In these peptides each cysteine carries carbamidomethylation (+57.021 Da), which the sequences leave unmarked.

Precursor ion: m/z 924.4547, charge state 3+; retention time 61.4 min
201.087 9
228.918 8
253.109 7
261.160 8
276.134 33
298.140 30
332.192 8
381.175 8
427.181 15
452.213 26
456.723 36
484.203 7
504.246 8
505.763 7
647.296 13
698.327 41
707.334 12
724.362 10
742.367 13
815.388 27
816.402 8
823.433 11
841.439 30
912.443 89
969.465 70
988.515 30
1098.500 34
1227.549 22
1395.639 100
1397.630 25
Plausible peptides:
#1 QDIQGTVVFIFQPAEEGPPAGEEGGAK (prob. 0.90)
Theoretical neutral mass: 2770.3450 Da | Mass error: -1.0 ppm | Intensity explained: 90% | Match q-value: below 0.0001 | Protein: N-acyl-L-amino acid amidohydrolase (CCNA_02540, A0A0H3C9C6) | Taxon: Caulobacter vibrioides | Neutral mass: 2770.342 Da | Order taken from the database: Q1-V7, I10-Q12, P13-A14, P19-A20, G21-E23, G24-K27
Ion assignments: internal AE (201.09), internal FI (261.16), internal FQ (276.13), internal PAE (298.14), y4 (332.19), internal EGPP (381.18), internal PAEE (427.18), internal PPAGE (452.21), y10^2 (456.72), internal PAEEG (484.20), y7 (647.30), y15^2 (698.33), b7-18 (724.36), b7 (742.37), y9 (815.39), b8-18 (823.43), b8 (841.44), y10 (912.44), y11 (969.47), b9 (988.52), y12 (1098.50), y13 (1227.55), y15 (1395.64)

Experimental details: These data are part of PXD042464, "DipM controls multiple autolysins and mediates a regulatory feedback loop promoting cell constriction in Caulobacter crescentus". Biological source: Caulobacter vibrioides. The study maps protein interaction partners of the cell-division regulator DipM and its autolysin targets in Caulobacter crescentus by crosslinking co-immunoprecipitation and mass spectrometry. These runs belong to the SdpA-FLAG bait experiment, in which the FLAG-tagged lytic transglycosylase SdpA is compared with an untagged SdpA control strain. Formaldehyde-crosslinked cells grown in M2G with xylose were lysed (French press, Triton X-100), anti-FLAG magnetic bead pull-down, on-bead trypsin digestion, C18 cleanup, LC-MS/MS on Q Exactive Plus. Sample details: strain: NA1000 derivative; material: cells; extract: anti-FLAG co-immunoprecipitation after formaldehyde crosslinking. Peptides were produced with trypsin as the protease. For these measurements the instrument was Q Exactive Plus and fragmentation was done by HCD.